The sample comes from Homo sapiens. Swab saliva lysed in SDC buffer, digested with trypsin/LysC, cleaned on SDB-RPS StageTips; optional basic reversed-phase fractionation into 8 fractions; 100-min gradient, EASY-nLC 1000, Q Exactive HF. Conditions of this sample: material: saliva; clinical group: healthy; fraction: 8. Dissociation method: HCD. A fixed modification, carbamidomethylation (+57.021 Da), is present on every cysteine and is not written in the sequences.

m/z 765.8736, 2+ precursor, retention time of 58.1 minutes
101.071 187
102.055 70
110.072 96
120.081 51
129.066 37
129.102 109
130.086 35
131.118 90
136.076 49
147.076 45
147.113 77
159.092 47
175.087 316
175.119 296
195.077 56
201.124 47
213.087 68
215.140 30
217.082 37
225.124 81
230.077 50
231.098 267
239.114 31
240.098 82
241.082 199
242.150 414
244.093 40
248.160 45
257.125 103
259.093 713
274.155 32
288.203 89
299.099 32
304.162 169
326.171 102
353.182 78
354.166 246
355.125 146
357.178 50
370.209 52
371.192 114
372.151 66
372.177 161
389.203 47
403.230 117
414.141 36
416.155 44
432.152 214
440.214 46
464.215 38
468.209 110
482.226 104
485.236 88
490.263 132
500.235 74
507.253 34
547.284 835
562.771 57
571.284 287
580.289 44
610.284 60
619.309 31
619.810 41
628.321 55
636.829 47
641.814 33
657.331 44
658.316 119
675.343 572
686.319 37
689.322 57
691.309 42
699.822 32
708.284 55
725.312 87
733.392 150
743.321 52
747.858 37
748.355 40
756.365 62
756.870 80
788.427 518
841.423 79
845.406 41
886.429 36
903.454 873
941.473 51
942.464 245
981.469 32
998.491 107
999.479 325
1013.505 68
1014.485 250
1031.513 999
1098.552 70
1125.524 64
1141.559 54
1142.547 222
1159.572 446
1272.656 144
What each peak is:
- 175.119: y1
- 304.162: y2
- 403.230: y3
- 490.263: y4
- 547.284: y5
- 675.343: y6
- 788.427: y7
- 903.454: y8
- 1031.513: y9
- 1159.572: y10
- 580.289: y10++
- 1272.656: y11
- 636.829: y11++
- 259.093: b2
- 372.177: b3
- 500.235: b4
- 743.321: b6
- 657.331: y6-H2O
- 658.316: y6-NH3
- 886.429: y8-NH3
- 1013.505: y9-H2O
- 1014.485: y9-NH3
- 507.253: y9-H2O++
- 1141.559: y10-H2O
- 1142.547: y10-NH3
- 571.284: y10-H2O++
- 628.321: y11-NH3++
- 241.082: b2-H2O
- 354.166: b3-H2O
- 482.226: b4-H2O
- 610.284: b5-H2O
- 725.312: b6-H2O
- 102.055: a1
- 231.098: a2
- 756.870: p-H2O++
- 242.150: int(LQ)
- 244.093: int(QD)
- 257.125: int(QQ)
- 353.182: int(ELQ-H2O)
- 357.178: int(QDL)
- 370.209: int(LQQ)
- 371.192: int(ELQ)
- 372.151: int(QQD)
- 485.236: int(LQQD)
- 101.071: immonium Q
Shortlist:
1. EELQQDLQGSVER [0.99]
Chemical formula: C62H103N19O26 | Monoisotopic mass: 1529.7322 Da | Explained intensity: 70% | Cleavages seen: 11 of 12 | Protein: Sulfotransferase 2B1 (SULT2B1, O00204) | Organism: Homo sapiens | Measured neutral mass: 1529.733 Da